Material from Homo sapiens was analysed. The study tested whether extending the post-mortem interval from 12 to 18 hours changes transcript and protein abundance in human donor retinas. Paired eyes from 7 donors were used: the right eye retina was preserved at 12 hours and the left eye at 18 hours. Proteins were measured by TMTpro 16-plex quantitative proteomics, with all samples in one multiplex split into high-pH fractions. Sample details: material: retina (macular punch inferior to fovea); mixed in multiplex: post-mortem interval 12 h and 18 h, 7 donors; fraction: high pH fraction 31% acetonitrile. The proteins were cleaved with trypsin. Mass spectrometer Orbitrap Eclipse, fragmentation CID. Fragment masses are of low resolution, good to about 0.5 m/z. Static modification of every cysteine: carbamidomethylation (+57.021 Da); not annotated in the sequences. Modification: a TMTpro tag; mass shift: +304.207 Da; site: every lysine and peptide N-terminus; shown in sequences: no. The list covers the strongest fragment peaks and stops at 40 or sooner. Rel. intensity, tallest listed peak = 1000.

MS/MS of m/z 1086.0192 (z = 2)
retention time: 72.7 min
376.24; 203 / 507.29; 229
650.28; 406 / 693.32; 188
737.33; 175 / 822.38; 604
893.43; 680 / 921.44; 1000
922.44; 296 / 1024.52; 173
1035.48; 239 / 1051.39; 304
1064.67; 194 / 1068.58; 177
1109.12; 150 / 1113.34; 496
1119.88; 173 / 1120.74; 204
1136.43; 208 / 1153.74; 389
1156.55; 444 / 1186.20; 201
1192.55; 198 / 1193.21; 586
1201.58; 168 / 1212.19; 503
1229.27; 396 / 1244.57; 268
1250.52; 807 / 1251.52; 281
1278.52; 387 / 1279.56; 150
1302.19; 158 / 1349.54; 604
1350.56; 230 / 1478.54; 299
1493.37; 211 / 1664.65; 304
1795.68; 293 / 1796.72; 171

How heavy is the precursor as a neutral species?
Computed: 2170.024 Da. Method: (m/z − 1.00728) × 2.

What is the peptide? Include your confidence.
AMWEAWGNPSSPYSAGR [99%]

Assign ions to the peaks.
921.44 -> y9+, 1250.52 -> b8+, 893.43 -> b5+, 822.38 -> b4+, 1349.54 -> y13+, 650.28 -> y6+, 1278.52 -> y12+, 1051.39 -> a6+, 1664.65 -> y15+, 1478.54 -> y14+, 922.44 -> y9+ iso1, 1795.68 -> y16+, 1251.52 -> b8+ iso1, 1035.48 -> y10+, 1350.56 -> y13+ iso1, 507.29 -> b2+, 1136.43 -> b7+, 376.24 -> b1+, 693.32 -> b3+, 737.33 -> y7+, 1796.72 -> y16+ iso1, 1279.56 -> y12+ iso1

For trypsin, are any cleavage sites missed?
It has none.